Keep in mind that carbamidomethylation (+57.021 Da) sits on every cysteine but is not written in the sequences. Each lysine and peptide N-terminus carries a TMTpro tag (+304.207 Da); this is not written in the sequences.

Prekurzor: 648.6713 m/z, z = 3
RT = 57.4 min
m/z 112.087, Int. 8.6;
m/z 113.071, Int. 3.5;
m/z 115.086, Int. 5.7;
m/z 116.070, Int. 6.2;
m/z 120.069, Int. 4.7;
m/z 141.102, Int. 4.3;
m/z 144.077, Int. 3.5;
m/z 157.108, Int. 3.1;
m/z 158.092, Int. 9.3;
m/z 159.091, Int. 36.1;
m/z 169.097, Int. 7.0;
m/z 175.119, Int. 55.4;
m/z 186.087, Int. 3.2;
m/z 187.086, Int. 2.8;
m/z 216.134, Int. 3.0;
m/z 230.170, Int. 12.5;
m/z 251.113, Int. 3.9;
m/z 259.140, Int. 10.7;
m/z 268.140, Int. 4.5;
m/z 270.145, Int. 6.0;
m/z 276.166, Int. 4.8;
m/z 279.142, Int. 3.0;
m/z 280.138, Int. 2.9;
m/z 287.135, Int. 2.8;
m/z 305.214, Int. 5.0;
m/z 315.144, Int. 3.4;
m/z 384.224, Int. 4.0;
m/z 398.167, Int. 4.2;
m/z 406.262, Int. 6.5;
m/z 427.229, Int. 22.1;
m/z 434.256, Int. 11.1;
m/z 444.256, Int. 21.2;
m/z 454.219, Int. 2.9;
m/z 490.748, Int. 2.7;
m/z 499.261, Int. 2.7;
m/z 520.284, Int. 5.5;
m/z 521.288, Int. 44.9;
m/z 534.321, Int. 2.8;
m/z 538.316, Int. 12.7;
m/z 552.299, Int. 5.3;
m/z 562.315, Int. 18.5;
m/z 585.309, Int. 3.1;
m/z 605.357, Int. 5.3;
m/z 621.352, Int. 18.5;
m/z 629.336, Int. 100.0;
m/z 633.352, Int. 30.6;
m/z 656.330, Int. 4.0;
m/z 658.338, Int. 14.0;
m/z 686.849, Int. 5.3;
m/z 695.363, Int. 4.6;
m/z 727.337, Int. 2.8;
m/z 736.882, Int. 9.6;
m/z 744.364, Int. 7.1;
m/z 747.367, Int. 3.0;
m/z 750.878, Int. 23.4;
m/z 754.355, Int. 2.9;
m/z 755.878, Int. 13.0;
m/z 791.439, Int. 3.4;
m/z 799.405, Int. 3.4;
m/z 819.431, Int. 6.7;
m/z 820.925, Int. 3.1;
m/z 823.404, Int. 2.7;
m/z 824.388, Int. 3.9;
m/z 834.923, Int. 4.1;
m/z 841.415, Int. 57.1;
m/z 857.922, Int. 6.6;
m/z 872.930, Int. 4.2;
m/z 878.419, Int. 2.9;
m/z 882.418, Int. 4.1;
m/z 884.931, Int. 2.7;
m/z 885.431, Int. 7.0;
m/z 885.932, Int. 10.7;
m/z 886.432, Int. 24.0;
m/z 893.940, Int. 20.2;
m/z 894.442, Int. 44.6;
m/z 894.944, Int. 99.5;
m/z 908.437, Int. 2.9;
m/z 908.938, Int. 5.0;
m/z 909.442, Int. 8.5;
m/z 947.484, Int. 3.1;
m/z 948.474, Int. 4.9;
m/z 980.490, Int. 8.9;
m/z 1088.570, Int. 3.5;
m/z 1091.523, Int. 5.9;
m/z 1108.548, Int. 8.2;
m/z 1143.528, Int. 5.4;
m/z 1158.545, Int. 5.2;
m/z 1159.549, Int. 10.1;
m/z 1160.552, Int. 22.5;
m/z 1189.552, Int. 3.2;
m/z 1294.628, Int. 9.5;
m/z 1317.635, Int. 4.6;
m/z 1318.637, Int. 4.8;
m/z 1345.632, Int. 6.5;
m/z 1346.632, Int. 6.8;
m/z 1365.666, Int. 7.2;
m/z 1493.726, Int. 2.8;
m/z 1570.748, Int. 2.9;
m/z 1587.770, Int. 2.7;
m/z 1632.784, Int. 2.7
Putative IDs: {"EQAWQRPDGQPATR": "99%"}
Modifications: only the fixed ones
Molecular formula: C77[13C]7H131N25[15N]2O26
Matched intensity: 54%
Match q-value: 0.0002
Protein match: Basement membrane-specific heparan sulfate proteoglycan core protein (HSPG2, P98160)
Residues: 1061-1074
Protein's organism: Homo sapiens
Measured neutral mass: 1942.992 Da
Order not shown by the fragments: none
Interpreted peaks: 112.087 -> imm(R-NH3), 141.102 -> internal-PA-CO, 157.108 -> y1-H2O, 158.092 -> y1-NH3, 159.091 -> imm(W), 169.097 -> internal-PA, 175.119 -> y1, 186.087 -> internal-GQ, 259.140 -> y2-NH3, 270.145 -> internal-PAT, 276.166 -> y2, 305.214 -> intact tag, 315.144 -> internal-WQ, 398.167 -> internal-PDGQ, 406.262 -> a1, 427.229 -> y4-NH3, 434.256 -> b1, 444.256 -> y4, 490.748 -> y9-NH3++, 499.261 -> y9++, 534.321 -> a2, 552.299 -> b6++, 562.315 -> b2, 605.357 -> a3, 629.336 -> y6, 633.352 -> b3, 656.330 -> y11++, 658.338 -> b8++, 686.849 -> b9++, 727.337 -> y7-NH3, 744.364 -> y7, 747.367 -> y13-NH3++, 750.878 -> b10++, 755.878 -> y13++, 791.439 -> a4, 799.405 -> b11++, 819.431 -> b4, 823.404 -> y8-H2O, 824.388 -> y8-NH3, 834.923 -> b12++, 841.415 -> y8, 947.484 -> b5, 980.490 -> y9-NH3, 1108.548 -> y10-NH3, 1294.628 -> y11-NH3, 1365.666 -> y12-NH3, 1493.726 -> y13-NH3

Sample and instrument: Source organism: Homo sapiens. Peptides were produced with trypsin as the protease. MS/MS on Orbitrap Exploris 480, fragmentation by HCD.